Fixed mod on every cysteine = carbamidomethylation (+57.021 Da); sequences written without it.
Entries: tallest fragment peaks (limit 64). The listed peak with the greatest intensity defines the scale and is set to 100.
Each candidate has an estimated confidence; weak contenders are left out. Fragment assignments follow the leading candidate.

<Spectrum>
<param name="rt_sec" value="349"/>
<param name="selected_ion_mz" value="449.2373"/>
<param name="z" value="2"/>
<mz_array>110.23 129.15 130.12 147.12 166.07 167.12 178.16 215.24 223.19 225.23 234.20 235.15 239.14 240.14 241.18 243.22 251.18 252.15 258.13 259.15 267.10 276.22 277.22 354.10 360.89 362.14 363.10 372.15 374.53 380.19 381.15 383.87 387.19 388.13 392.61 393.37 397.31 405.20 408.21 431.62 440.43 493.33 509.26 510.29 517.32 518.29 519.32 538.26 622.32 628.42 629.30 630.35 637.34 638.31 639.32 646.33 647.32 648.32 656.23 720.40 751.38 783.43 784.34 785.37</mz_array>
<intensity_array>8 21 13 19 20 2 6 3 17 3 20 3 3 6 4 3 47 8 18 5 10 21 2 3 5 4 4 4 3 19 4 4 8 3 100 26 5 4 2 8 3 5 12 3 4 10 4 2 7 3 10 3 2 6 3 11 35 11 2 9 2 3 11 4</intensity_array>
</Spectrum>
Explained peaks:
- y1-18, 129.15
- y1, 147.12
- a2, 223.19
- b2, 251.18
- y2-18, 258.13
- y2, 276.22
- b3-18, 362.14
- b3, 380.19
- b3+i, 381.15
- y3-18, 387.19
- y6^2, 392.61
- y3, 405.20
- b4, 493.33
- y4, 518.29
- y4+i, 519.32
- b5, 622.32
- y5-18, 629.30
- y5, 647.32
- y5+i, 648.32
- b6, 751.38
- y6, 784.34
- y6+i, 785.37
Candidates, best first:
#1 LHELQ[Deamidated]EK: firm
Molecular formula: C39H64N10O14
Precursor mass error: -0.3 ppm
Share of listed intensity explained: 60%
Bonds covered: 6 of 6
Protein: Apolipoprotein A-I (APOA1, P02647)

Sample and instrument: The sample comes from Homo sapiens. Sample details: material: cerebrospinal fluid; clinical group: non-pregnant. Enzyme used for proteolysis: trypsin. Fragmentation was carried out by HCD, with Orbitrap Fusion Lumos as the instrument. Fragment masses are of low resolution, good to about 0.5 m/z.